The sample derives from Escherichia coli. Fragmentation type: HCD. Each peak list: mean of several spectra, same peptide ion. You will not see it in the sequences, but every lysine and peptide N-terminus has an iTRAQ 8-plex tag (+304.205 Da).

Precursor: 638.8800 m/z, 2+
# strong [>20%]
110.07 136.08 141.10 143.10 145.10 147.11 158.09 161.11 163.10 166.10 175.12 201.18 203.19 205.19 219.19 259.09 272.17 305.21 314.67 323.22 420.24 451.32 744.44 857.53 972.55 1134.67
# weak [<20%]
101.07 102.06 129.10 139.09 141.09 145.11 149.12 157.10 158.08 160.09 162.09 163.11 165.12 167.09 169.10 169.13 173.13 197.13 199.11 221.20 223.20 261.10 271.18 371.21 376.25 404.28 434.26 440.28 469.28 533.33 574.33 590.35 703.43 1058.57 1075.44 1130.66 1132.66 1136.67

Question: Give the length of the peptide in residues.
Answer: Peptide length = 10 residues.

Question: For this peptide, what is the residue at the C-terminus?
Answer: Arginine (R).

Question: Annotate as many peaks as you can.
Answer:
ion	m/z
y1	175.12
b1	420.24
y9	857.53
y8	744.44
cleaved tag	305.21
y1-NH3	158.09
b3	590.35
b4	703.43
y6	574.33
y2-NH3	271.18
b2	533.33

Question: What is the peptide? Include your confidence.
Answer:
* DLGLAGASLR (prob. 99%)

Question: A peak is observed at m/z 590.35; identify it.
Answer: The annotation at m/z 590.35 is b3, which stands for the first 3 residues (DLG), charge 1+.